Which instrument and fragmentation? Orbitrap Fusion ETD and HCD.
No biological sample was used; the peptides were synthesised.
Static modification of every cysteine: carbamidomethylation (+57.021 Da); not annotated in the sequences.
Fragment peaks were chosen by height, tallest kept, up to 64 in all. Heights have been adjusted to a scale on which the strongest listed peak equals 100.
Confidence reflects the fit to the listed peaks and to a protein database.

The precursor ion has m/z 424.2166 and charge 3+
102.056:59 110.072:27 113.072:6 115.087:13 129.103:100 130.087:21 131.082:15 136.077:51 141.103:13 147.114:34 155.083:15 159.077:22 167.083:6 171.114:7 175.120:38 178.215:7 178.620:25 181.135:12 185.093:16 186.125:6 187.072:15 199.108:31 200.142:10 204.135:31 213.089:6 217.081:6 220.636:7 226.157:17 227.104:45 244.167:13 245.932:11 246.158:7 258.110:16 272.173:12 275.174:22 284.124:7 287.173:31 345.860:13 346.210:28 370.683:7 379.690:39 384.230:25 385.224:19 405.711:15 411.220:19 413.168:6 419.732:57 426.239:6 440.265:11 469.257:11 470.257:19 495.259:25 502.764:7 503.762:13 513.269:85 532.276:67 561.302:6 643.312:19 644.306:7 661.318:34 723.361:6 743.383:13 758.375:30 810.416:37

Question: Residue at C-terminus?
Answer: The residue is lysine (K).

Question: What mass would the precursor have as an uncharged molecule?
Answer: 1269.628 Da [(m/z − 1.00728) × 3].

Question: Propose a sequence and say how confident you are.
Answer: KASPEPEGEAAGK
P(correct): 99%

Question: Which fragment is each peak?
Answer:
102.056 → imm(E)
129.103 → y1-H2O
130.087 → y1-NH3
147.114 → y1
186.125 → y2-H2O
200.142 → b2
204.135 → y2
258.110 → internal-GEA
275.174 → y3
284.124 → internal-PEG
287.173 → b3
346.210 → y4
370.683 → y8-H2O^2
379.690 → y8^2
384.230 → b4
413.168 → internal-EPEG
495.259 → b5-H2O
513.269 → b5
532.276 → y6
643.312 → y7-H2O
644.306 → y7-H2O M+1
661.318 → y7
758.375 → y8

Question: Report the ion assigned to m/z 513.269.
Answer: mz=513.269; ion=b5; description=the first 5 residues (KASPE), charge 1+

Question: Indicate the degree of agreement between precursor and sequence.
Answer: theoretical_mz=424.2140; error=+6.2 ppm.

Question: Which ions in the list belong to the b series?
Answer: b2, b3, b4 and b5.

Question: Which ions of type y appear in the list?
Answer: y1, y2, y3, y4, y6, y7 and y8.